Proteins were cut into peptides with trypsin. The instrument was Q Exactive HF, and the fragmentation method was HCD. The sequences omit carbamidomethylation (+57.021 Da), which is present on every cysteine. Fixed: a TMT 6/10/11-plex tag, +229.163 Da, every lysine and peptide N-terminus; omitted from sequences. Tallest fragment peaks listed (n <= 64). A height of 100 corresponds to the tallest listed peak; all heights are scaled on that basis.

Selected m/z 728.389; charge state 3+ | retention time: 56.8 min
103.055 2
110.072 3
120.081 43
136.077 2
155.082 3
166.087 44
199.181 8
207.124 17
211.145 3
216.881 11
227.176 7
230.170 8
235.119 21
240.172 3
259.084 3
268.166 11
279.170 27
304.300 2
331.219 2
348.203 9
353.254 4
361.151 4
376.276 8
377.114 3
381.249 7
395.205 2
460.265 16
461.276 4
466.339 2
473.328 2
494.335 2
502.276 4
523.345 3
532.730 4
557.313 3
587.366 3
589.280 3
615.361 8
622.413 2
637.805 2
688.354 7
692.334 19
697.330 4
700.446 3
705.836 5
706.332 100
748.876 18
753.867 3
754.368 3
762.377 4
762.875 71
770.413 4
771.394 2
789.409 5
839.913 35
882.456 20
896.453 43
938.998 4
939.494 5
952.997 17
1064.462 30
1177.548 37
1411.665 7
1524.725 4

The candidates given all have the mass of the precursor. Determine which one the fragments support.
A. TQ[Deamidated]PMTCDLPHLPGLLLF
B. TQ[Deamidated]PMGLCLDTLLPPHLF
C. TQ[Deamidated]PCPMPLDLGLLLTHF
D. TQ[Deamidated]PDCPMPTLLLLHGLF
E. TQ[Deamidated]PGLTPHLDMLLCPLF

A
Tally of matched b and y ions: 15 for A, 7 for B, 4 for C, 6 for D and 6 for E.

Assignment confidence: very strong
Assignments:
166.087: y(1)
279.170: y(2)
331.219: b(1)
460.265: b(2)
557.313: b(3)
688.354: b(4)
789.409: b(5)
1064.462: b(7)
1177.548: b(8)
1411.665: b(10)
706.332: b(10)²⁺
762.875: b(11)²⁺
839.913: b(13)²⁺
896.453: b(14)²⁺
952.997: b(15)²⁺
771.394: b(5)-H2O
697.330: b(10)-H2O²⁺
753.867: b(11)-H2O²⁺
754.368: b(11)-NH3²⁺
155.082: int(PG)
199.181: int(LL-CO)
207.124: int(PH-CO)
211.145: int(LP)
227.176: int(LL)
235.119: int(PH)
268.166: int(LPG)
348.203: int(LPH)
377.114: int(TCD)
381.249: int(LPGL)
494.335: int(PGLLL)
502.276: int(PHLPG)
615.361: int(PHLPGL)
110.072: immonium H
120.081: immonium F
230.170: intact tag